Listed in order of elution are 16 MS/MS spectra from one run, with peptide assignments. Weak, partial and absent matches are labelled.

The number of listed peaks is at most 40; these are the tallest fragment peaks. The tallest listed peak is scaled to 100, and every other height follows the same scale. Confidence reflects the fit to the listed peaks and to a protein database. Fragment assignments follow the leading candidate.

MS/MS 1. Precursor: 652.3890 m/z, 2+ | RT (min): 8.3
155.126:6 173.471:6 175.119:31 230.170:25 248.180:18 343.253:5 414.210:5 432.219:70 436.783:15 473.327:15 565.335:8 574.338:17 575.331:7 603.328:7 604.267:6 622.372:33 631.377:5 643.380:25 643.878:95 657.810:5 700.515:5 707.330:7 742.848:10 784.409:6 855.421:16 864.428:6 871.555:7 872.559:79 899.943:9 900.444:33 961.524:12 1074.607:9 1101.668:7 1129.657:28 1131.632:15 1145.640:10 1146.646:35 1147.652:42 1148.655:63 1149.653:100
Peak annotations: {"y1": 175.119, "y3": 432.219, "y5": 604.267, "y6": 961.524, "b1": 343.253, "b2": 700.515, "b4": 872.559, "b4(2+)": 436.783, "b6": 1129.657, "b6(2+)": 565.335, "y3-H2O": 414.210, "a6": 1101.668, "p-H2O(2+)": 643.380, "p-NH3(2+)": 643.878, "tag ion": 230.170}
Call: [TMT6plex]-IK[TMT6plex]GDQER
Match confidence: probable, 85%
Mods: a TMT 6/10/11-plex tag on the N-terminus and a TMT 6/10/11-plex tag on K2
Calculated monoisotopic mass: 1302.7661 Da
Backbone bonds with an ion: 4 of 6
From protein: Band 7 domain-containing protein (CTHT_0019930, G0S372)
Location: 248-254
Organism: Chaetomium thermophilum

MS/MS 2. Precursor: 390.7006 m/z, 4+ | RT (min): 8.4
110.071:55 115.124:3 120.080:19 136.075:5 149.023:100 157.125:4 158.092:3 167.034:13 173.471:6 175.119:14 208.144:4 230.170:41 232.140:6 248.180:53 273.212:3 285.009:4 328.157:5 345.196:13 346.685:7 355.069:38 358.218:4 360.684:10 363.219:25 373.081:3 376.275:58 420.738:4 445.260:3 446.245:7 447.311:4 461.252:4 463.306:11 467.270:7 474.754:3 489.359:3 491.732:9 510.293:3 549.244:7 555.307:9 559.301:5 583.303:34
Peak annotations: {"y1": 376.275, "y2": 463.306, "b1": 345.196, "b2": 446.245, "b3": 583.303, "b4(2+)": 360.684, "b6(2+)": 491.732, "b6(3+)": 328.157, "b7(2+)": 549.244, "a3": 555.307, "Imm-H": 110.071, "Imm-F": 120.080, "tag ion": 230.170}
Call: [TMT6plex]-DTHHFDDSK[TMT6plex]
Match confidence: probable, 90%
Mods: a TMT 6/10/11-plex tag on the N-terminus and a TMT 6/10/11-plex tag on K9
Calculated monoisotopic mass: 1558.7782 Da
Backbone bonds with an ion: 7 of 8
From protein: Ribonuclease (CTHT_0007470, G0RYQ0)
Location: 97-105
Organism: Chaetomium thermophilum

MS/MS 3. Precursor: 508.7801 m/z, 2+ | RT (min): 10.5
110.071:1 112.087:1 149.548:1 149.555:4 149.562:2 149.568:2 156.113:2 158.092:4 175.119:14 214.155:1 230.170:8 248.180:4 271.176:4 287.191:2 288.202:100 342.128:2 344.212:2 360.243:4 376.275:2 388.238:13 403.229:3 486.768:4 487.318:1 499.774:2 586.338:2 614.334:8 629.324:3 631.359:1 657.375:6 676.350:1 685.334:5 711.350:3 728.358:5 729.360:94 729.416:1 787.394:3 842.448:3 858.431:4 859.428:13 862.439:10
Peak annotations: {"y1": 175.119, "y2": 288.202, "y3": 403.229, "y5": 629.324, "b1": 287.191, "b2": 388.238, "b4": 614.334, "b5": 729.360, "b6": 842.448, "y1-NH3": 158.092, "y2-NH3": 271.176, "b5-H2O": 711.350, "a2": 360.243, "a4": 586.338, "p-H2O(2+)": 499.774, "PED internal": 342.128, "Imm-R-NH3": 112.087, "tag ion": 230.170}
Call: [TMT6plex]-GTPEDLR
Match confidence: favoured, 80%

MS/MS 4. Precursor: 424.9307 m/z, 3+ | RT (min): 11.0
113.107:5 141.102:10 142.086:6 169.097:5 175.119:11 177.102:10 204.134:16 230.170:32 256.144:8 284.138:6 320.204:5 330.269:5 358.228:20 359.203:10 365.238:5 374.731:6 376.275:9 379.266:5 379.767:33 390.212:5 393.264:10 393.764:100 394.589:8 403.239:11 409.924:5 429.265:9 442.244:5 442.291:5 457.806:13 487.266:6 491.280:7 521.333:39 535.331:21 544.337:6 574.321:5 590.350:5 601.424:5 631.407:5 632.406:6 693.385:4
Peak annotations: none made
Call: not identified

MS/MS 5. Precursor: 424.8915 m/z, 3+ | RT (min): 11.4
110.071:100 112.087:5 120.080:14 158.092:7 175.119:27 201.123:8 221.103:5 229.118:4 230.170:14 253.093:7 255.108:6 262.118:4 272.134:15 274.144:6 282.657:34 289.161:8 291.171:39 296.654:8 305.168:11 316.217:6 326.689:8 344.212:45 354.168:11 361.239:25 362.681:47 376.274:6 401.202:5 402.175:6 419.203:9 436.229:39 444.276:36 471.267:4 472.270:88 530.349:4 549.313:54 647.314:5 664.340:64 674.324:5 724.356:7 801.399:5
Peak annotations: {"y1": 175.119, "y2": 289.161, "y3": 436.229, "y4": 549.313, "y5": 664.340, "y6": 801.399, "y6(2+)": 401.202, "b1": 344.212, "b2": 472.270, "b3(2+)": 305.168, "b4": 724.356, "b4(2+)": 362.681, "y1-NH3": 158.092, "y2-NH3": 272.134, "y3-NH3": 419.203, "y5-NH3": 647.314, "b3-NH3(2+)": 296.654, "b4-NH3(2+)": 354.168, "a1": 316.217, "a2": 444.276, "DI-CO internal": 201.123, "DI internal": 229.118, "HD internal": 253.093, "FN internal": 262.118, "Imm-H": 110.071, "Imm-R-NH3": 112.087, "Imm-F": 120.080, "tag ion": 230.170}
Call: [TMT6plex]-NQHDIFNR
Match confidence: secure, 99%
Mods: a TMT 6/10/11-plex tag on the N-terminus
Calculated monoisotopic mass: 1271.6574 Da
Backbone bonds with an ion: 7 of 7
From protein: CCR4-Not complex 3'-5'-exoribonuclease subunit Ccr4 (CTHT_0068500, G0SH31)
Location: 557-564
Organism: Chaetomium thermophilum

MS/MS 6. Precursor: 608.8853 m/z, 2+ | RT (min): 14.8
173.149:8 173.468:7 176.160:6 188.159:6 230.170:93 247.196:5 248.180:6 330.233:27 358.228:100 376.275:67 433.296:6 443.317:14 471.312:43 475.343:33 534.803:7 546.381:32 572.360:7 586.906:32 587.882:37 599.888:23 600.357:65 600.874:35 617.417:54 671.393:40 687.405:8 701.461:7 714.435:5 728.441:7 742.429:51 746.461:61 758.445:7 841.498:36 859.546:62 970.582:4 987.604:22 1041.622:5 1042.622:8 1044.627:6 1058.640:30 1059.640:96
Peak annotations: {"y1": 376.275, "y2": 475.343, "y3": 546.381, "y4": 617.417, "y5": 746.461, "y6": 859.546, "b1": 358.228, "b2": 471.312, "b3": 600.357, "b4": 671.393, "b5": 742.429, "b6": 841.498, "a1": 330.233, "a2": 443.317, "a3": 572.360, "a5": 714.435, "tag ion": 230.170}
Call: [TMT6plex]-QIEAAVK[TMT6plex]
Match confidence: secure, 99%
Mods: a TMT 6/10/11-plex tag on the N-terminus and a TMT 6/10/11-plex tag on K7
Calculated monoisotopic mass: 1215.7593 Da
Backbone bonds with an ion: 6 of 6
From protein: Aspartate aminotransferase (CTHT_0000600, G0RYU4)
Location: 219-225
Organism: Chaetomium thermophilum

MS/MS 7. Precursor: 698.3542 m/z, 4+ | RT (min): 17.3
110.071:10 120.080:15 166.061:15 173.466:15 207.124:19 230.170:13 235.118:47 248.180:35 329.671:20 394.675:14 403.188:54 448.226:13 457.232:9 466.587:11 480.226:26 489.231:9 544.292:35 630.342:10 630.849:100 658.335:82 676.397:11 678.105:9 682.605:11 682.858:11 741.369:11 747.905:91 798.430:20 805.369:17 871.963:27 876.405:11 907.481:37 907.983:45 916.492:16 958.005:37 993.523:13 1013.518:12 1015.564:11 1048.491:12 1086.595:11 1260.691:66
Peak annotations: none made
Call: no peptide assigned

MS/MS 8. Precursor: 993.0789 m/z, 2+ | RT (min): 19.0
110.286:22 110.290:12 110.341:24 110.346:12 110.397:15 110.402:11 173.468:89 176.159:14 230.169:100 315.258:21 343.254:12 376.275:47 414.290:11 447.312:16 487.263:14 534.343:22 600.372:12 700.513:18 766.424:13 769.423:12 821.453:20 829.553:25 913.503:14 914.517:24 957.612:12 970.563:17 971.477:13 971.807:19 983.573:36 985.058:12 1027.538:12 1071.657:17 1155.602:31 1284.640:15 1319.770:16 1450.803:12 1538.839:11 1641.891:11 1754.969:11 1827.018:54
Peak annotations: none made
Call: unknown
Seems to contain ions of: [TMT6plex]-IK[TMT6plex]EGANFTMSAK[TMT6plex], 2+, precursor 992.58. Ions: y1 376.275, y2 447.312, y3 534.343, b2 700.513, b3 829.553, y6 913.503, b5 957.612, y7 1027.538, b6 1071.657, y9 1155.602, y10 1284.640, b8 1319.770

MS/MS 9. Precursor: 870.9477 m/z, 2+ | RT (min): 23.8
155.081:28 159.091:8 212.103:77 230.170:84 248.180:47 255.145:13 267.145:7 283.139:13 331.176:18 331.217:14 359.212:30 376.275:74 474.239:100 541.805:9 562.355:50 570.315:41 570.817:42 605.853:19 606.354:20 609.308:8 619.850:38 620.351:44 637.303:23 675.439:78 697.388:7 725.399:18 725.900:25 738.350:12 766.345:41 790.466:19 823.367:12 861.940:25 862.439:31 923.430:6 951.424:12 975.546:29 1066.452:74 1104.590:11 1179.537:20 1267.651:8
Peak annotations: {"y1": 376.275, "y2": 562.355, "y3": 675.439, "y4": 790.466, "y6": 975.546, "y7": 1104.590, "y8": 1267.651, "b1": 359.212, "b2": 474.239, "b3": 637.303, "b4": 766.345, "b5": 823.367, "b6": 951.424, "b7": 1066.452, "b8": 1179.537, "a1": 331.217, "a3": 609.308, "a4": 738.350, "a6": 923.430, "p-H2O(2+)": 861.940, "p-NH3(2+)": 862.439, "Imm-W": 159.091, "tag ion": 230.170}
Call: [TMT6plex]-EDYEGQDLWK[TMT6plex]
Match confidence: secure, 99%
Mods: a TMT 6/10/11-plex tag on the N-terminus and a TMT 6/10/11-plex tag on K10
Calculated monoisotopic mass: 1739.8772 Da
Backbone bonds with an ion: 9 of 9
From protein: Putative mitochondrion protein (CTHT_0058180, G0SCR7)
Location: 204-213
Organism: Chaetomium thermophilum

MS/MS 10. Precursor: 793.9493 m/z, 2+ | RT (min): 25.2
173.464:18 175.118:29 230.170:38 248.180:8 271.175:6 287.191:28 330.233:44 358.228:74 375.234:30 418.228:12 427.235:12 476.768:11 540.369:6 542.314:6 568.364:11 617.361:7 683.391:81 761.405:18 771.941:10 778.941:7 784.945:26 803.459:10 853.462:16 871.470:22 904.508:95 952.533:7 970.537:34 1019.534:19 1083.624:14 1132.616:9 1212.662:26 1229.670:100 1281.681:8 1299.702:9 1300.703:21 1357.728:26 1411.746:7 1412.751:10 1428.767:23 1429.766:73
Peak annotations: {"y1": 175.118, "y3": 375.234, "y5": 617.361, "y7": 803.459, "y8": 904.508, "y9": 1019.534, "y10": 1132.616, "y11": 1229.670, "y12": 1300.703, "b1": 287.191, "b2": 358.228, "b4": 568.364, "b5": 683.391, "b7": 871.470, "b8": 970.537, "b9": 1083.624, "b10": 1212.662, "b11": 1299.702, "y2-NH3": 271.175, "b7-H2O": 853.462, "b8-H2O": 952.533, "b11-H2O": 1281.681, "a2": 330.233, "a4": 540.369, "p-H2O(2+)": 784.945, "tag ion": 230.170}
Call: [TMT6plex]-GAPIDTSVIESIR
Match confidence: secure, 99%
Mods: a TMT 6/10/11-plex tag on the N-terminus
Calculated monoisotopic mass: 1585.8878 Da
Backbone bonds with an ion: 12 of 12
From protein: Putative oxysterol binding protein (CTHT_0051110, G0SDA8)
Location: 1104-1116
Organism: Chaetomium thermophilum

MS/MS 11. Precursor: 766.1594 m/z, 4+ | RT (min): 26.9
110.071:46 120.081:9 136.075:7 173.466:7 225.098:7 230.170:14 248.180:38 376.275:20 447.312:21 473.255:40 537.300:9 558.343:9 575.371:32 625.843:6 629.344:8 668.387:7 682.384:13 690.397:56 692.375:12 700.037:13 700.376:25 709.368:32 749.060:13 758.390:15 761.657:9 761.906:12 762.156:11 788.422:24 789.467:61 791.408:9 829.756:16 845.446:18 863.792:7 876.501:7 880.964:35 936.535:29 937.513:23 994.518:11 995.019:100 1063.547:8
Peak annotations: none made
Call: unidentified

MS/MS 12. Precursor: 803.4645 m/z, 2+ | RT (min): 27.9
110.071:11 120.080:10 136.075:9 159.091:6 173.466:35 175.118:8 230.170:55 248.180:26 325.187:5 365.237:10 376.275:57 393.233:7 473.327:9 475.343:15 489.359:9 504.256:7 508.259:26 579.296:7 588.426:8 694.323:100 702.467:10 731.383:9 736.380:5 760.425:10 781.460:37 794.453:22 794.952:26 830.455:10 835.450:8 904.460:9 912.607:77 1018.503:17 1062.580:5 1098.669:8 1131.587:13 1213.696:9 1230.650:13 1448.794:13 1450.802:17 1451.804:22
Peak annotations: {"y1": 376.275, "y2": 475.343, "y3": 588.426, "y4": 702.467, "y6": 912.607, "y8": 1098.669, "y9": 1213.696, "b1": 393.233, "b2": 508.259, "b3": 579.296, "b4": 694.323, "b6": 904.460, "b7": 1018.503, "b8": 1131.587, "b9": 1230.650, "a1": 365.237, "p-H2O(2+)": 794.453, "p-NH3(2+)": 794.952, "PLN internal": 325.187, "Imm-Y": 136.075, "tag ion": 230.170}
Call: [TMT6plex]-YDADPLNLVK[TMT6plex]
Match confidence: secure, 99%
Mods: a TMT 6/10/11-plex tag on the N-terminus and a TMT 6/10/11-plex tag on K10
Calculated monoisotopic mass: 1604.9180 Da
Backbone bonds with an ion: 8 of 9
From protein: Queuosine 5'-phosphate N-glycosylase/hydrolase (CTHT_0001740, G0RZ53)
Location: 202-211
Organism: Chaetomium thermophilum

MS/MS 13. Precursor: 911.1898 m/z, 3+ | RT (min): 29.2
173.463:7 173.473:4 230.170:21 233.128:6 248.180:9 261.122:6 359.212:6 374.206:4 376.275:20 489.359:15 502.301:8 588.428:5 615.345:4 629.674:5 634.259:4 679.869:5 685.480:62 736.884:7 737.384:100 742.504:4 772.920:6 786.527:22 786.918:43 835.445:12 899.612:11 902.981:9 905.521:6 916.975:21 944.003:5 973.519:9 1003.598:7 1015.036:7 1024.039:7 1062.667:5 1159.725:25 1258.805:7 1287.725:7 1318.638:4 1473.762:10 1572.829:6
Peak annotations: none made
Call: unidentified

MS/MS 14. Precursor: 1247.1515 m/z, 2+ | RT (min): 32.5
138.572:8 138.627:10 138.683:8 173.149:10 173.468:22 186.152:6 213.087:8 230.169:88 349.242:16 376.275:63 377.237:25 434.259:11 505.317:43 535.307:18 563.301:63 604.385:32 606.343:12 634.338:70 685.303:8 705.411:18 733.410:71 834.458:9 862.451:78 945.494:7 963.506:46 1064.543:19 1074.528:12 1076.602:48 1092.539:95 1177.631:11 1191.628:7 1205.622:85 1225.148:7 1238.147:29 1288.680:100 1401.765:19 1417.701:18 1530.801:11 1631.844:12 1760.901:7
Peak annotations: {"y1": 376.275, "y2": 505.317, "y3": 604.385, "y7": 1076.602, "y8": 1191.628, "y9": 1288.680, "y10": 1401.765, "b1": 377.237, "b2": 434.259, "b3": 563.301, "b4": 634.338, "b5": 733.410, "b6": 862.451, "b8": 1092.539, "b9": 1205.622, "b11": 1417.701, "b13": 1631.844, "b7-H2O": 945.494, "b8-H2O": 1074.528, "a1": 349.242, "a3": 535.307, "a4": 606.343, "a5": 705.411, "a6": 834.458, "a8": 1064.543, "a9": 1177.631, "p-H2O(2+)": 1238.147, "PD internal": 213.087, "PDLTEE internal": 685.303, "tag ion": 230.169}
Call: [TMT6plex]-FGEAVETELPDLTEEVEK[TMT6plex]
Match confidence: secure, 99%
Mods: a TMT 6/10/11-plex tag on the N-terminus and a TMT 6/10/11-plex tag on K18
Calculated monoisotopic mass: 2492.2940 Da
Backbone bonds with an ion: 14 of 17
From protein: Indoleamine 2,3-dioxygenase-like protein (CTHT_0051700, G0SDG5)
Location: 73-90
Organism: Chaetomium thermophilum

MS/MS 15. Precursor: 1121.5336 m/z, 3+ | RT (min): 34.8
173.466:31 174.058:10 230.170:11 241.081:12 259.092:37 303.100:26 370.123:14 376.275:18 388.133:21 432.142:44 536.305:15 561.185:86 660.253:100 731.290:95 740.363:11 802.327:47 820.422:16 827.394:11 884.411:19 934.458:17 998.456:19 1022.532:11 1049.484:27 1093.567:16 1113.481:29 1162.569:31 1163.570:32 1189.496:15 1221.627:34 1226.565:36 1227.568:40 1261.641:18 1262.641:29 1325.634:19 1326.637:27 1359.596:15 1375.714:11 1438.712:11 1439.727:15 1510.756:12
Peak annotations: {"y11": 1189.496, "y13": 1359.596, "b7": 1022.532, "b8": 1093.567, "b9": 1221.627, "b11": 1375.714, "tag ion": 230.170}
Call: [TMT6plex]-FQSLDTTAQPGSLDAELGIMSSTFDMSGAR
Match confidence: uncertain, 60%

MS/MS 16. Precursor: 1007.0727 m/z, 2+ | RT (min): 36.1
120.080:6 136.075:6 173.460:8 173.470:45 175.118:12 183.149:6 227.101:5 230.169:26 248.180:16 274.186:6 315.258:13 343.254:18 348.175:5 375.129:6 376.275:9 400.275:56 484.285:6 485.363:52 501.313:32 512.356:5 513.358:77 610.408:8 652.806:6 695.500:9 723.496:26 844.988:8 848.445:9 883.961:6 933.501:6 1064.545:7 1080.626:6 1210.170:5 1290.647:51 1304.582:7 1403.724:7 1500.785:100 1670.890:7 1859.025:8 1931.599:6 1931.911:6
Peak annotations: {"y1": 175.118, "y2": 274.186, "y4": 501.313, "y9": 1064.545, "y11": 1290.647, "y12": 1403.724, "y13": 1500.785, "y15": 1670.890, "b1": 343.254, "b2": 400.275, "b3": 513.358, "b4": 610.408, "b5": 723.496, "b8": 1080.626, "y4-NH3": 484.285, "a1": 315.258, "a3": 485.363, "a5": 695.500, "PE internal": 227.101, "Imm-F": 120.080, "tag ion": 230.169}
Call: [TMT6plex]-LGIPIPEMIFGDNLVR
Match confidence: secure, 99%
Mods: a TMT 6/10/11-plex tag on the N-terminus
Calculated monoisotopic mass: 2012.1332 Da
Backbone bonds with an ion: 10 of 15
From protein: Uncharacterized protein (CTHT_0022450, G0S439)
Location: 48-63
Organism: Chaetomium thermophilum

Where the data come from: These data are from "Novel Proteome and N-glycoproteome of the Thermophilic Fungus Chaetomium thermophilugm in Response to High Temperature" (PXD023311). The material is from Thermochaetoides thermophila. Sample conditions: strain: CGMCC 3.17990; material: mycelium; medium: CCM medium; time: 3 days growth; temperature: 30, 50 and 55 °C mixed in one TMT set; fraction: 2. Digest: trypsin. Mass spectrometer: Q Exactive Plus. Fragmentation method: HCD.